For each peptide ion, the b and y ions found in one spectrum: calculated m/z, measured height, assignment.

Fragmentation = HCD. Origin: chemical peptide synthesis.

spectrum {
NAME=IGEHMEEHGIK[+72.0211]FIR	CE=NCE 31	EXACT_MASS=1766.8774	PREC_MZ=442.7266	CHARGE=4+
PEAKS
171.113	60 (b2)
175.119	315 (y1)
218.139	10 (y3++)
219.111	4 (b4++)
269.169	2 (y6+++)
288.203	201 (y2)
300.155	1000 (b3)
374.739	2 (y5++)
435.271	79 (y3)
445.212	16 (b11+++)
471.780	50 (y7++)
482.203	13 (b8++)
490.250	179 (y11+++)
510.714	31 (b9++)
533.265	9 (y12+++)
536.301	38 (y8++)
552.272	329 (y13+++)
567.256	17 (b10++)
600.822	55 (y9++)
635.388	147 (y4)
666.342	69 (y10++)
667.314	11 (b11++)
697.297	19 (b6)
734.872	23 (y11++)
748.472	26 (y5)
805.493	91 (y6)
1020.420	13 (b9)
1071.595	2 (y8)
1200.637	6 (y9)
}

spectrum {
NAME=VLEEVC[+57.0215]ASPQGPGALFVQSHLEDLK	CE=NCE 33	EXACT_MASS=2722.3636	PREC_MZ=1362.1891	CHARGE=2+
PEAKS
147.113	188 (y1)
213.160	549 (b2)
260.197	592 (y2)
342.202	570 (b3)
471.245	1000 (b4)
504.266	246 (y4)
617.350	390 (y5)
730.344	206 (b6)
754.409	450 (y6)
841.441	584 (y7)
969.500	406 (y8)
1068.568	375 (y9)
1215.637	468 (y10)
1328.721	277 (y11)
1553.832	318 (y14)
1610.854	318 (y15)
1835.965	448 (y17)
}

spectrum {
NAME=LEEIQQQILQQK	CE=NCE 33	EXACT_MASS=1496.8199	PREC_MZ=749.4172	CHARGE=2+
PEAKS
147.113	260 (y1)
243.134	1000 (b2)
275.171	236 (y2)
372.177	761 (b3)
403.230	236 (y3)
516.314	372 (y4)
613.319	322 (b5)
629.398	214 (y5)
757.457	201 (y6)
869.436	123 (b7)
885.515	352 (y7)
982.520	150 (b8)
1013.574	410 (y8)
1126.658	177 (y9)
1255.700	173 (y10)
}

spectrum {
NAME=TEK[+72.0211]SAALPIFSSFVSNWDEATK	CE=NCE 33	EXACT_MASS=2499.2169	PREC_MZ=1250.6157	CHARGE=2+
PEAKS
147.113	171 (y1)
231.098	106 (b2)
248.160	86 (y2)
319.198	103 (y3)
431.214	322 (b3)
448.240	113 (y4)
563.267	208 (y5)
589.283	117 (b5)
642.299	386 (y11++)
660.320	250 (b6)
749.346	159 (y6)
773.404	136 (b7)
950.421	408 (y8)
1049.490	111 (y9)
1196.558	112 (y10)
1370.622	163 (y12)
1517.691	123 (y13)
1727.828	1000 (y15)
}

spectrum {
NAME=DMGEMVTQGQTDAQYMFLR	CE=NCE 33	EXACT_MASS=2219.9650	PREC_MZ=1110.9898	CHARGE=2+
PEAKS
175.119	316 (y1)
247.075	323 (b2)
288.203	106 (y2)
304.096	228 (b3)
433.139	539 (b4)
435.271	197 (y3)
564.179	245 (b5)
566.312	168 (y4)
663.248	93 (b6)
729.375	225 (y5)
764.295	27 (b7)
857.434	104 (y6)
928.471	627 (y7)
1043.498	185 (y8)
1144.546	356 (y9)
1272.604	182 (y10)
1329.626	1000 (y11)
1457.684	318 (y12)
1558.732	886 (y13)
1657.800	187 (y14)
1788.841	53 (y15)
}

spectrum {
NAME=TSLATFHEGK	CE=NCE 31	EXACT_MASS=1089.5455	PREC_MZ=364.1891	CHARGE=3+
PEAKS
147.113	1000 (y1)
189.087	98 (b2)
204.134	143 (y2)
235.622	9 (y4++)
309.156	97 (y5++)
333.177	166 (y3)
359.680	208 (y6++)
395.198	126 (y7++)
451.740	96 (y8++)
470.236	302 (y4)
495.256	20 (y9++)
617.304	116 (y5)
718.352	242 (y6)
789.389	268 (y7)
}

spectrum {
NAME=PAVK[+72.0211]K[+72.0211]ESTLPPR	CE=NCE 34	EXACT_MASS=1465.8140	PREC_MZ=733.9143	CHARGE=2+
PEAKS
169.097	887 (b2)
175.119	616 (y1)
268.166	221 (b3)
272.172	86 (y2)
369.224	1000 (y3)
468.282	344 (b4)
583.356	118 (y5)
668.398	145 (b5)
670.388	478 (y6)
799.431	633 (y7)
999.547	840 (y8)
1199.663	731 (y9)
1298.731	269 (y10)
1369.769	286 (y11)
}